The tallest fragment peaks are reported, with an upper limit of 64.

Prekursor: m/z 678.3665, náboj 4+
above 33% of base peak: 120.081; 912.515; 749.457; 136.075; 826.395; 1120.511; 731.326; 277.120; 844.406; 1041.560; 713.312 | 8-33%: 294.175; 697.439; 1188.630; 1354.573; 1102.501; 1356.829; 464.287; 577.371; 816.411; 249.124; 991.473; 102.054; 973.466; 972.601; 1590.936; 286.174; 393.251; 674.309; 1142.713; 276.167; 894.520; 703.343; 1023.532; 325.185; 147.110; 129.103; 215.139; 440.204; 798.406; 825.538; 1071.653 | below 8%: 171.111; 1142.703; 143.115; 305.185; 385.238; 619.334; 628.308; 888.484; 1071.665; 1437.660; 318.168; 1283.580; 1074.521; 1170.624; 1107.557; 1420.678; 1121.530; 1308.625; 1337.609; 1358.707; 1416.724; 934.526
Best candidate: LGTADTDGIFEYATLAVFKPQLAIR, 99%
Modifications: none
Formula: C125H196N30O37
Matched intensity: 59%
Bond coverage: 13 of 24
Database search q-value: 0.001
Protein: Serpin-2 (A0A1Z5LA30)
Protein positions: 107-131
Organism: Ornithodoros moubata
Observed mass: 2709.437 Da
What each peak is:
| m/z | ion |
|---|---|
| 102.054 | Imm-E |
| 120.081 | Imm-F |
| 136.075 | Imm-Y |
| 143.115 | a2 |
| 171.111 | b2 |
| 215.139 | TL internal |
| 249.124 | FE-CO internal |
| 277.120 | FE internal |
| 286.174 | ATL internal |
| 325.185 | b4-H2O |
| 674.309 | b7 |
| 697.439 | y6 |
| 713.312 | b8-H2O |
| 731.326 | b8 |
| 816.411 | a9 |
| 825.538 | y7 |
| 826.395 | b9-H2O |
| 844.406 | b9 |
| 972.601 | y8 |
| 973.466 | b10-H2O |
| 991.473 | b10 |
| 1071.665 | y9 |
| 1102.501 | b11-H2O |
| 1120.511 | b11 |
| 1142.703 | y10 |
| 1283.580 | b12 |
| 1356.829 | y12 |
| 1437.660 | b14-H2O |
| 1590.936 | y14 |

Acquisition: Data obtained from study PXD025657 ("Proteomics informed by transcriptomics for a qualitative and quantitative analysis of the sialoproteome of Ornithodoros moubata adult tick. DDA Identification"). The sample was prepared from Ornithodoros moubata. Experimental condition: material: saliva; time: adult. The proteins had been digested by trypsin. Tandem mass spectra were obtained on TripleTOF 6600.